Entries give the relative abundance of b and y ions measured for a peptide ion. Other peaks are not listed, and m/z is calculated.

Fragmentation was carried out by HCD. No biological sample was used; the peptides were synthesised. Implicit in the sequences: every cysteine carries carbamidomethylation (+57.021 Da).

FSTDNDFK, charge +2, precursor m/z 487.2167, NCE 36
147.113  321 y1 / 235.108  204 b2 /
294.181  1000 y2 / 409.208  234 y3 /
451.182  6 b4 / 523.251  342 y4 /
565.225  39 b5 / 638.278  246 y5 /
680.252  16 b6 / 739.326  369 y6 /
826.358  427 y7

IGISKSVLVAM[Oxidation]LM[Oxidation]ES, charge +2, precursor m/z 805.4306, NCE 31
106.050  18 y1 / 171.113  98 b2 /
235.092  75 y2 / 284.197  93 b3 /
371.229  133 b4 / 382.128  794 y3 /
449.292  64 b9^2+ / 484.811  326 b10^2+ /
495.212  424 y4 / 499.324  208 b5 /
558.328  748 b11^2+ / 586.356  186 b6 /
614.870  154 b12^2+ / 642.247  214 y5 /
685.424  461 b7 / 688.388  55 b13^2+ /
713.284  393 y6 / 798.508  627 b8 /
812.353  130 y7 / 897.577  1000 b9 /
925.437  98 y8 / 968.614  398 b10 /
1115.649  398 b11 / 1228.733  156 b12 /
1239.632  12 y11 / 1326.664  53 y12 /
1375.769  34 b13

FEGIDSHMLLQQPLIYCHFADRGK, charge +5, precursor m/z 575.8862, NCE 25
147.113  9 y1 / 159.092  14 y4^3+ /
277.118  142 b2 / 334.140  25 b3 /
360.235  23 y3 / 385.178  13 y9^3+ /
415.717  22 y7^2+ / 422.873  24 y10^3+ /
447.224  14 b4 / 459.195  34 b8^2+ /
492.919  293 y12^3+ / 495.732  39 y8^2+ /
515.737  130 b9^2+ / 546.299  25 y5 /
572.279  206 b10^2+ / 577.264  260 y9^2+ /
633.806  522 y10^2+ / 636.308  161 b11^2+ /
690.348  138 y11^2+ / 693.368  46 y6 /
697.361  14 y17^3+ / 700.337  137 b12^2+ /
738.874  1000 y12^2+ / 802.904  20 y13^2+ /
830.427  35 y7 / 917.382  16 b8 /
990.457  14 y8 / 1030.466  67 b9 /
1143.550  44 b10 / 1153.521  20 y9 /
1271.609  14 b11

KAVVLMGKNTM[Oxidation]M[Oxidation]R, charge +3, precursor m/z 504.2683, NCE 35
175.119  750 y1 / 200.139  419 b2 /
285.622  65 y4^2+ / 299.208  369 b3 /
322.154  120 y2 / 398.276  436 b4 /
406.691  223 y6^2+ / 435.202  504 y7^2+ /
469.190  88 y3 / 500.722  713 y8^2+ /
511.360  565 b5 / 557.264  1000 y9^2+ /
570.237  356 y4 / 606.799  790 y10^2+ /
642.401  189 b6 / 656.333  610 y11^2+ /
684.280  789 y5 / 691.851  930 y12^2+ /
699.422  146 b7 / 812.375  144 y6 /
869.397  728 y7 / 1000.437  421 y8 /
1113.521  158 y9

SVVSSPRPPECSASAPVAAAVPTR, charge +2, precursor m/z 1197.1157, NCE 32
175.119  391 y1 / 187.108  57 b2 /
286.176  117 b3 / 373.219  602 y3 /
472.288  117 y4 / 543.325  92 y5 /
713.394  745 b7 / 805.386  105 b16^2+ /
840.922  961 y17^2+ / 881.520  203 y9 /
890.438  161 b18^2+ / 952.557  114 y10 /
961.475  211 b20^2+ / 967.499  646 y19^2+ /
1011.010  304 b21^2+ / 1011.015  304 y20^2+ /
1036.542  372 b10 / 1039.589  156 y11 /
1357.689  407 y14 / 1512.711  290 b15 /
1680.837  1000 y17